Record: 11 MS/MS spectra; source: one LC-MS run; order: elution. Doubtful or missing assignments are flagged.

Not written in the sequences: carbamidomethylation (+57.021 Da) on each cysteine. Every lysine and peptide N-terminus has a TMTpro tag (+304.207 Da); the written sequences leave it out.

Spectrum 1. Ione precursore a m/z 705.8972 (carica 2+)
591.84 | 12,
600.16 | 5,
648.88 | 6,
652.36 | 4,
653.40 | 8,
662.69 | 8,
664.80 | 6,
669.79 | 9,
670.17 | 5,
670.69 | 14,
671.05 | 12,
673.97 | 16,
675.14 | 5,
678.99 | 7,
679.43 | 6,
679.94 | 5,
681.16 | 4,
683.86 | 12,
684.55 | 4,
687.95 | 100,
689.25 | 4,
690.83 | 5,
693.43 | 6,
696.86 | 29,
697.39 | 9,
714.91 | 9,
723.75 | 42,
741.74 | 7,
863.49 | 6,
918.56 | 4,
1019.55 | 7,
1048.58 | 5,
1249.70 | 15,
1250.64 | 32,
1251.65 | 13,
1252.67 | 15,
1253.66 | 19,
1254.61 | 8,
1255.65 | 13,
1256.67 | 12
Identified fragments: 918.56 (y9+); 1019.55 (y10+ +T); 693.43 (b4+); 863.49 (b6+ +AV); 1048.58 (b8+ +NA); 696.86 (p-H2O++)
Plausible peptides: {"STTVAVNASTR": "80%"}

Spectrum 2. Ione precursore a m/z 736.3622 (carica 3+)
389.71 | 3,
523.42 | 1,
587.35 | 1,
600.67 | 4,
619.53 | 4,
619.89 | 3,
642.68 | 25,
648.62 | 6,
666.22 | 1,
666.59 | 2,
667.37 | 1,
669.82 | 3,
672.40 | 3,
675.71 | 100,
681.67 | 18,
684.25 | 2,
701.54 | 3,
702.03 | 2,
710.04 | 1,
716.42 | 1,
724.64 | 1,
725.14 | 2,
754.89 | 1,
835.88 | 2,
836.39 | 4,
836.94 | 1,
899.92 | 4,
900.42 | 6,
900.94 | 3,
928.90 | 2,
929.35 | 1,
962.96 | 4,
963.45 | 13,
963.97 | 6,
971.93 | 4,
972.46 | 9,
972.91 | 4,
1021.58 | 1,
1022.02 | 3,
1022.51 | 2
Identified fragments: 389.71 (b4++); 899.92 (b13++); 972.46 (b15++ +GS); 962.96 (b15-H2O++)
Plausible peptides: {"DTTRPGLQCSSYQGSVF": "90%"}
Modified residues: only the fixed ones | Calculated mass: 2206.0649 Da | Taxon: Streptomyces formicae

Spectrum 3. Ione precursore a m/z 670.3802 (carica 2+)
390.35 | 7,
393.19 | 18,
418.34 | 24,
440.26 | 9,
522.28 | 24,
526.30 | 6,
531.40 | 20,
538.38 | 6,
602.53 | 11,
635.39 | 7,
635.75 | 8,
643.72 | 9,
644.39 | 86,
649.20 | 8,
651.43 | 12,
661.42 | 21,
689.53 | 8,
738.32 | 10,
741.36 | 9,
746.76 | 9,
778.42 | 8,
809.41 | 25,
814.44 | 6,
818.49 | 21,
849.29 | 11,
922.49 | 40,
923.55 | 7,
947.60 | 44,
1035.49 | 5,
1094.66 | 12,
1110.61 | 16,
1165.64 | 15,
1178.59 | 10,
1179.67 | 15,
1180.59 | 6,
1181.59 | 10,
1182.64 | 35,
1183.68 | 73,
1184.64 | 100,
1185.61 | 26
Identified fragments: 393.19 (y3+ +FAR); 522.28 (y4+ +E); 651.43 (y5+ +E); 738.32 (y6+ +S); 809.41 (y7+ +A); 922.49 (y8+ +I); 418.34 (b1+ +L); 531.40 (b2+ +I); 602.53 (b3+ +A); 689.53 (b4+ +S); 818.49 (b5+ +E); 947.60 (b6+ +E); 1094.66 (b7+ +F); 1165.64 (b8+ +A); 390.35 (a1+); 661.42 (p-H2O++); 923.55 (y8+ isotope)
Plausible peptides: {"LIASEEFAR": "99%"}
Modified residues: only the fixed ones | Calculated mass: 1338.7468 Da | Taxon: Streptomyces formicae

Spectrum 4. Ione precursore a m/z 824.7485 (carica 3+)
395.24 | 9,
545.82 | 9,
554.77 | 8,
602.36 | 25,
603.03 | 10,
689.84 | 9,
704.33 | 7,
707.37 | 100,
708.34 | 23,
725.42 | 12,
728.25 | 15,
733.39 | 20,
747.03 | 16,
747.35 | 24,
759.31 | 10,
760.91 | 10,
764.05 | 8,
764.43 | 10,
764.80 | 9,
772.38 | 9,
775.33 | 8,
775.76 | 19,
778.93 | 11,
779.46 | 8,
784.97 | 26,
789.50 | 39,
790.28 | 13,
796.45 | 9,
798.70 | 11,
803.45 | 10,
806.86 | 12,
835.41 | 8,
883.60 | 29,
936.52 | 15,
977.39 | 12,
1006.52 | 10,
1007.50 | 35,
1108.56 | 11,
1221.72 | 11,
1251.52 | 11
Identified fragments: 395.24 (y3+ +GYR); 707.37 (y6+ +PSQ); 835.41 (y7+ +Q); 1007.50 (y9+ +N[+0.9840]G); 1251.52 (y11+ +DE); 789.50 (b5+); 936.52 (b6+ +F); 1108.56 (b8+ +AT); 1221.72 (b9+ +L); 772.38 (b5-NH3+); 733.39 (y13++ or b11++); 708.34 (y6+ isotope)
Plausible peptides: {"ASNLVFATLDEN[+0.9840]GQPSQGYR": "55%", "ASNLVFATLDENGQ[+0.9840]PSQGYR": "5%"}

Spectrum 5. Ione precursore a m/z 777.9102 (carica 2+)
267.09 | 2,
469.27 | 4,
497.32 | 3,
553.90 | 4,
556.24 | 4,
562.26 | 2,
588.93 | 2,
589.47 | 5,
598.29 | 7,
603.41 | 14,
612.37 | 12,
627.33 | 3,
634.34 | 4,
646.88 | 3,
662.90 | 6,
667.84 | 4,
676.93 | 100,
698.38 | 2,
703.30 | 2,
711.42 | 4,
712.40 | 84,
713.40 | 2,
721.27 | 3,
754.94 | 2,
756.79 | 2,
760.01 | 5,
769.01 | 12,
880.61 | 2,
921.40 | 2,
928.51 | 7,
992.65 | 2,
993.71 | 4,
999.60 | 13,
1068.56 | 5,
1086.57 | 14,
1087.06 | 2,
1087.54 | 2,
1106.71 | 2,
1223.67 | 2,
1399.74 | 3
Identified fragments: 469.27 (y4+); 556.24 (y5+ +S); 627.33 (y6+ +A); 634.34 (b3+ +TVE); 928.51 (b5+ +FF); 999.60 (b6+ +A); 1086.57 (b7+ +S); 1223.67 (b8+ +H); 612.37 (b8++); 676.93 (b9++ +E); 712.40 (b10++ +A); 1068.56 (b7-H2O+); 603.41 (b8-H2O++); 769.01 (p-H2O++)
Plausible peptides: {"TVEFFASHEAL": "99%"}
Modified residues: only the fixed ones | Calculated mass: 1553.8050 Da | Taxon: Streptomyces formicae

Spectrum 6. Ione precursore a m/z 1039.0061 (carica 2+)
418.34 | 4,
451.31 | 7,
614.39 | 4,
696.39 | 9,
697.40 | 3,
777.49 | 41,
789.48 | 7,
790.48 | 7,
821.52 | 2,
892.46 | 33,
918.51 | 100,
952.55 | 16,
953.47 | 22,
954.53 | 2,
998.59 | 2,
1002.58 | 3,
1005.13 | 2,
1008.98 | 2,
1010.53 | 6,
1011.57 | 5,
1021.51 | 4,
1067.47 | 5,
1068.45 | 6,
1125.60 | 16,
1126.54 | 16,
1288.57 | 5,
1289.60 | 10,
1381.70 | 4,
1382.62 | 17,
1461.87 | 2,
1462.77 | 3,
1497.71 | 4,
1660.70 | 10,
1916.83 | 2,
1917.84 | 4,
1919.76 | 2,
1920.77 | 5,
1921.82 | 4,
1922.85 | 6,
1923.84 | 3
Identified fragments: 789.48 (y6+); 952.55 (y7+ +Y); 1067.47 (y8+ +D); 1381.70 (y11+ +AQD); 418.34 (b1+ +I); 696.39 (b3+ +YD); 1010.53 (b6+ +AQD); 1125.60 (b7+ +D); 1288.57 (b8+ +Y); 821.52 (y13-H2O++); 697.40 (b3+ isotope)
Plausible peptides: {"IYDAQDDYPPFCLR": "85%"}
Modified residues: only the fixed ones | Calculated mass: 2075.9947 Da

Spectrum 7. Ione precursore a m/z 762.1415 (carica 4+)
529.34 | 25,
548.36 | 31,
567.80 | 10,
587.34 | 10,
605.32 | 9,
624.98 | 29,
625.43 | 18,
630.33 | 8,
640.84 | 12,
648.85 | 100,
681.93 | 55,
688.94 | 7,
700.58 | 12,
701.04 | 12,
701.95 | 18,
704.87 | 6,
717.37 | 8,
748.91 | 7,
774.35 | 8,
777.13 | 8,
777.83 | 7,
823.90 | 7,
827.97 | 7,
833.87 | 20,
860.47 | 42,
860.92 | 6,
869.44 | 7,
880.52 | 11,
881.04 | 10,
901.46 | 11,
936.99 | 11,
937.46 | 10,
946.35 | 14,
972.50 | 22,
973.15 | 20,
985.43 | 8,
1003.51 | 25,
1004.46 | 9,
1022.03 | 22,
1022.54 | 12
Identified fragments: 529.34 (y4+); 630.33 (y5+ +T); 717.37 (y6+ +S); 774.35 (y7+ +G); 946.35 (y9+ +N[+0.9840]G); 1003.51 (y10+ +G); 587.34 (y12++ +AV); 700.58 (y14++ +IL); 823.90 (b13++); 880.52 (b14++ +I); 936.99 (b15++ +L); 972.50 (b16++ +A); 1022.03 (b17++ +V); 985.43 (y10-H2O+); 748.91 (y15-H2O++); 1004.46 (y10+ isotope)
Plausible peptides: {"EDLYAAHAALTADILAVGN[+0.9840]GGSTPEQR": "85%"}
Modified residues: deamidation on N19 | Calculated mass: 3044.5375 Da | Taxon: Streptomyces formicae

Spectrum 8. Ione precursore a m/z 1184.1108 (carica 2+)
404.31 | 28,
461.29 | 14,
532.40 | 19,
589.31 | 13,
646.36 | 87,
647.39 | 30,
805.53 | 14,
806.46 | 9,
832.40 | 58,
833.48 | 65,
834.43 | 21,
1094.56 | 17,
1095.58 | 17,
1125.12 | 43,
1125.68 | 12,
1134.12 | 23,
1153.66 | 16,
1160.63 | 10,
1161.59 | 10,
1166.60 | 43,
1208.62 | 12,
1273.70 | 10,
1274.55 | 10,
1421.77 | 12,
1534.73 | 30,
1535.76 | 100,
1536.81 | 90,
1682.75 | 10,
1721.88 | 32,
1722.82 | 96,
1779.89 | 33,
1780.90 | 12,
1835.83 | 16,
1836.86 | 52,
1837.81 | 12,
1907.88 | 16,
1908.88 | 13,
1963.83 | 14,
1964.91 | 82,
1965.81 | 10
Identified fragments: 646.36 (y6+); 832.40 (y8+ +AD); 1094.56 (y10+ +FD); 1534.73 (y14+); 1835.83 (y17+ +GPF); 1963.83 (y19+ +GA); 404.31 (b1+ +V); 461.29 (b2+ +G); 532.40 (b3+ +A); 833.48 (b6+ +GPF); 1160.63 (b9+ +PTE); 1273.70 (b10+ +L); 1535.76 (b12+ +FD); 1721.88 (b14+ +AD); 1907.88 (b16+ +GE); 805.53 (a6+); 589.31 (y5+ or b4+); 647.39 (y6+ isotope); 834.43 (b6+ isotope); 1274.55 (b10+ isotope); 1536.81 (b12+ isotope); 1908.88 (b16+ isotope)
Plausible peptides: {"VGAGPFPTELFDADGEALRT": "99%"}
Modified residues: only the fixed ones | Calculated mass: 2366.2079 Da | Taxon: Streptomyces formicae

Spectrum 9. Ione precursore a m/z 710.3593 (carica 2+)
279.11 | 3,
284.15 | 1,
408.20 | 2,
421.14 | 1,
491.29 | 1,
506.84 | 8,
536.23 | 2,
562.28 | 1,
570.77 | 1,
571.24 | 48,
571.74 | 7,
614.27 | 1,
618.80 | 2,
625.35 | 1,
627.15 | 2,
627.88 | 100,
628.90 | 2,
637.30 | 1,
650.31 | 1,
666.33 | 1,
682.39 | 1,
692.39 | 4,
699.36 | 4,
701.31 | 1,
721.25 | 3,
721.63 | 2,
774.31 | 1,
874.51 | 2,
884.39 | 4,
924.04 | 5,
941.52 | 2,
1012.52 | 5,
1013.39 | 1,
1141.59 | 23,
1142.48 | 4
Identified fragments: 279.11 (y2+ +LF); 408.20 (y3+ +E); 699.36 (y6+ +YGA); 721.25 (b3+ +WTE); 884.39 (b4+ +Y); 1012.52 (b6+ +GA); 1141.59 (b7+ +E); 1013.39 (b6+ isotope); 1142.48 (b7+ isotope)
Plausible peptides: {"WTEYGAELF": "90%"}
Modified residues: only the fixed ones | Calculated mass: 1418.7043 Da | Taxon: Streptomyces formicae

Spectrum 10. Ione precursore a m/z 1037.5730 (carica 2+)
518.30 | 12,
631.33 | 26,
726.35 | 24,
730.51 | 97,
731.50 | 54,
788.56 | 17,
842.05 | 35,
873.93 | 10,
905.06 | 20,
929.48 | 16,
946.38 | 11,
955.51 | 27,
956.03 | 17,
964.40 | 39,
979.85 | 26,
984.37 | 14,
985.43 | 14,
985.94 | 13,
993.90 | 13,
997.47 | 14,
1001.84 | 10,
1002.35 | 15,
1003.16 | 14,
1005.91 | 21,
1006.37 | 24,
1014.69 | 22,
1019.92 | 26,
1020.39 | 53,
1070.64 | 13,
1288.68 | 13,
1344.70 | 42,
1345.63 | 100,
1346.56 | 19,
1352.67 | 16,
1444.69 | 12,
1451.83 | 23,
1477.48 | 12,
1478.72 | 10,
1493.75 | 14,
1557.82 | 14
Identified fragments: 1344.70 (y13+); 518.30 (b2+ +NV); 631.33 (b3+ +L); 730.51 (b4+ +V); 1070.64 (b8+); 731.50 (b4+ isotope)
Plausible peptides: {"NVLVGPEGPALVDLETF": "50%"}

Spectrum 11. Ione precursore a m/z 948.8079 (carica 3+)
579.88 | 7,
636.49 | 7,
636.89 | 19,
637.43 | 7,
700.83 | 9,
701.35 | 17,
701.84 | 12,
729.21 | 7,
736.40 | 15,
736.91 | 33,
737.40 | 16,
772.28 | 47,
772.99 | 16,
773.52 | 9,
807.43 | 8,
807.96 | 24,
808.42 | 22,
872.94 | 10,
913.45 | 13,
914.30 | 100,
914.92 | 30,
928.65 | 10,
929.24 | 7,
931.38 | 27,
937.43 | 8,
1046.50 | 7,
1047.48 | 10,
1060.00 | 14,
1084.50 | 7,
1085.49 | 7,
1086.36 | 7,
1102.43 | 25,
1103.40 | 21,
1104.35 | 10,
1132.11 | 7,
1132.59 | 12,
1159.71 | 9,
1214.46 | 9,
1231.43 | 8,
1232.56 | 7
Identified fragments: 1102.43 (y9+); 1231.43 (y10+ +E); 736.91 (b11++); 772.28 (b12++ +A); 807.96 (b13++ +A); 1084.50 (y9-H2O+); 1214.46 (y10-NH3+); 928.65 (b6-H2O+); 1103.40 (y9+ isotope); 1232.56 (y10+ isotope)
Plausible peptides: {"AVWIGDVLIEAAAEGTDTYEM[+15.9949]NR": "60%"}

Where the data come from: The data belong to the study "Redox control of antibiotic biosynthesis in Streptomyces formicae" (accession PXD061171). organism=Streptomyces formicae. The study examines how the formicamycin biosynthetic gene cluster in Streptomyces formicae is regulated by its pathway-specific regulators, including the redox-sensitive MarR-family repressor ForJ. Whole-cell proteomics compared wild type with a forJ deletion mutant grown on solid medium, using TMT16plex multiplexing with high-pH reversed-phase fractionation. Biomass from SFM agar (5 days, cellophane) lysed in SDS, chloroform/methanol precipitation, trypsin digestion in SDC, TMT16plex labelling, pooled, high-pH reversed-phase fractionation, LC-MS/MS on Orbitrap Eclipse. Sample details: material: whole-cell biomass; medium: SFM agar; time: 5 days growth. Digestion enzyme: trypsin. The peptide ions were fragmented by CID; the mass spectrometer was Orbitrap Eclipse. Fragment tolerance: 0.5 m/z.